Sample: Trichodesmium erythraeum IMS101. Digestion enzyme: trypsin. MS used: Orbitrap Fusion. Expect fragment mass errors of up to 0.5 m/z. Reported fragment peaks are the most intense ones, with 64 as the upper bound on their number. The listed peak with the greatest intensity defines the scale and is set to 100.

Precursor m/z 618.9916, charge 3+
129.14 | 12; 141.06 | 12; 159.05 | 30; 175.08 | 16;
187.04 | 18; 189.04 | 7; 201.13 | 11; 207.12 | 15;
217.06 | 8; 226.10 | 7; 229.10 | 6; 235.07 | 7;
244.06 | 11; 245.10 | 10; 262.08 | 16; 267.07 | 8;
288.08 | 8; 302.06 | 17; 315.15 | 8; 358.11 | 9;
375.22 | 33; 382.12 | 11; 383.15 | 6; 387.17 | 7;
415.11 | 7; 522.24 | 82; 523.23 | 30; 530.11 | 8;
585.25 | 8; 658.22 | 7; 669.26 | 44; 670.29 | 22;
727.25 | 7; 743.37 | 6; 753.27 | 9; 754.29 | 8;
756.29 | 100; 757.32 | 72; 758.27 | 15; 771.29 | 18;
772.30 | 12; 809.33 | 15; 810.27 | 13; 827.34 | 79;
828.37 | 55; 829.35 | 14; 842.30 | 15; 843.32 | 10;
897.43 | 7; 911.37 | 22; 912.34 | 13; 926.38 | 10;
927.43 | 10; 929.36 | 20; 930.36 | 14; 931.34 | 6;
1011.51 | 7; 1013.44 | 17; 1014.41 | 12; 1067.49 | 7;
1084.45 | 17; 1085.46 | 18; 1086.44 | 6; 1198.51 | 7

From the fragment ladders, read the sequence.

Given a precursor m/z of 618.9916 and a charge of 3+, the neutral mass equals 1853.953 Da.

Here is the y series, read from the C-terminus and starting from water plus a proton (19.018):
y1 175.08: +156.06 = R
y2 262.08: +87.00 = S
y3 375.22: +113.14 = L/I
y4 522.24: +147.02 = F
y5 669.26: +147.02 = F
y6 756.29: +87.03 = S
y7 827.34: +71.05 = A
y8 926.38: +99.04 = V
y9 1013.44: +87.06 = S
y10 1084.45: +71.01 = A
The gap from the last y ion to the whole peptide (MH+) is 770.51, which corresponds to an open gap

For the b series, read from the N-terminus and start from a proton (1.007):
b? 187.04: +186.03 = a gap that fits W, or A + D, or E + G, or S + V (order open)
b? 302.06: +115.02 = D
b? 415.11: +113.05 = L/I
b? 530.11: +115.00 = D
b? 658.22: +128.11 = K/Q
b? 771.29: +113.07 = L/I
b? 842.30: +71.01 = A
b? 929.36: +87.06 = S

What the steps support is <gap 186.03>DLD(K/Q)LASVASFFLSR; they leave the rest open. Each L may be isoleucine.

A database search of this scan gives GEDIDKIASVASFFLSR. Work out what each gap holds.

186.03 Da is GE, whose residues add up to 186.064.
Calculated mass 1853.952 Da; observed 1853.953 Da.

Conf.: secure
Matched peaks: 159.05 = a2+ | 175.08 = y1+ | 187.04 = b2+ | 244.06 = y2-H2O+ | 262.08 = y2+ | 302.06 = b3+ | 358.11 = y3-NH3+ | 375.22 = y3+ | 387.17 = a4+ | 415.11 = b4+ | 522.24 = y4+ | 523.23 = y4+ M+1 | 530.11 = b5+ | 658.22 = b6+ | 669.26 = y5+ | 670.29 = y5+ M+1 | 743.37 = a7+ | 753.27 = b7-H2O+ | 756.29 = y6+ | 771.29 = b7+ | 772.30 = b7+ M+1 | 809.33 = y7-H2O+ | 827.34 = y7+ | 842.30 = b8+ | 843.32 = b8+ M+1 | 911.37 = b9-H2O+ | 912.34 = b9-H2O+ M+1 | 926.38 = y8+ | 929.36 = b9+ | 930.36 = b9+ M+1 | 1013.44 = y9+ | 1014.41 = y9+ M+1 | 1067.49 = y10-NH3+ | 1084.45 = y10+